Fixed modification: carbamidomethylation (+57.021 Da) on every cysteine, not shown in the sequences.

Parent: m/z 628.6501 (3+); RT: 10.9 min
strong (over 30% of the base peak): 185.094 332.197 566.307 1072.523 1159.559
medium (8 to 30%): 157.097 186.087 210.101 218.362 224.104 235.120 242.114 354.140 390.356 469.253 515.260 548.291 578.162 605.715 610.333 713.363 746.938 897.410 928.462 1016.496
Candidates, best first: {"GGSKGQLPSGSSQFPHGQK": "fairly confident, 90%"}
Taxon: Homo sapiens
Measured neutral mass: 1882.928 Da
Explained peaks:
157.097 internal PS-CO
185.094 internal PS
186.087 internal GQ
224.104 internal PSG-H2O
235.120 internal PH
242.114 internal PSG
332.197 y3
469.253 y4
515.260 b6
566.307 y5
610.333 b7-H2O
928.462 y8
1072.523 y10
1159.559 y11

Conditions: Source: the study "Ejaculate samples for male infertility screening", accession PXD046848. Sample species: Homo sapiens. The sample: material: seminal plasma; clinical group: healthy normozoospermic fertile. Digestion of the proteins employed trypsin. The measurements were made on Q Exactive HF.